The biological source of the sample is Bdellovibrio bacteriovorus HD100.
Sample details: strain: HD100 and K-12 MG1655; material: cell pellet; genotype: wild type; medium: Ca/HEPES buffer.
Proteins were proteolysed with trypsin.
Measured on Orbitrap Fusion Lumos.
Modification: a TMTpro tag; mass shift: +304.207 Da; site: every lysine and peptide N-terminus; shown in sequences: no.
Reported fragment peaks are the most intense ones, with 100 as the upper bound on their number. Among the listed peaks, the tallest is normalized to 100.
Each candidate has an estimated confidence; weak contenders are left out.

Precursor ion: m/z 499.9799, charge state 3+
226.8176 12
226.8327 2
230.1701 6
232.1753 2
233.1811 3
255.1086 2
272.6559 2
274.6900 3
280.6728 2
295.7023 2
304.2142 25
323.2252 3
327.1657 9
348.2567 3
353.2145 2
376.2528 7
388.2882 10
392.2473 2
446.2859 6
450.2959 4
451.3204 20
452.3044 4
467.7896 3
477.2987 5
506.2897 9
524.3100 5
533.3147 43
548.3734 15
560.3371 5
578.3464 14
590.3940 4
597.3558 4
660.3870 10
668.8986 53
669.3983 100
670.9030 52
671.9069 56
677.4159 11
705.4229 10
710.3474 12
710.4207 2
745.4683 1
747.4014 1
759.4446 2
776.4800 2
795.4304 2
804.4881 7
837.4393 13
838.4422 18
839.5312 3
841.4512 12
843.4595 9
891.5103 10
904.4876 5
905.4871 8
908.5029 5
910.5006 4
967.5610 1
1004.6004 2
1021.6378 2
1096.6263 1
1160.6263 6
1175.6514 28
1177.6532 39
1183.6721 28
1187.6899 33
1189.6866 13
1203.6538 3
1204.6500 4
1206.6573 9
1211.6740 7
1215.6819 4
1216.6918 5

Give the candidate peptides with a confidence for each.
ATTVVDRK
P(correct): 99%

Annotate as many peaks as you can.
  295.7023 y2-NH3 2+
  304.2142 y2 2+
  348.2567 a1
  353.2145 y3-NH3 2+
  376.2528 b1
  451.3204 y1
  477.2987 b2
  524.3100 b7 2+
  560.3371 b3-H2O
  578.3464 b3
  590.3940 y2-NH3
  677.4159 b4
  705.4229 y3-NH3
  776.4800 b5
  804.4881 y4-NH3
  891.5103 b6
  1004.6004 y6-NH3
  1021.6378 y6

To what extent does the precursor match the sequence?
Calculated m/z: 499.9797; error: +0.5 ppm.

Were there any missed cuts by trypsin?
The count is 1, after R7.

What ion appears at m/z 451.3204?
The annotation at m/z 451.3204 is y1, which stands for the last residue (K), charge 1+.

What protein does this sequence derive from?
UDP-N-acetylmuramoyl-L-alanyl-D-glutamate--2,6-diaminopimelate ligase (murE, Q6MIF4), residues 440 to 447.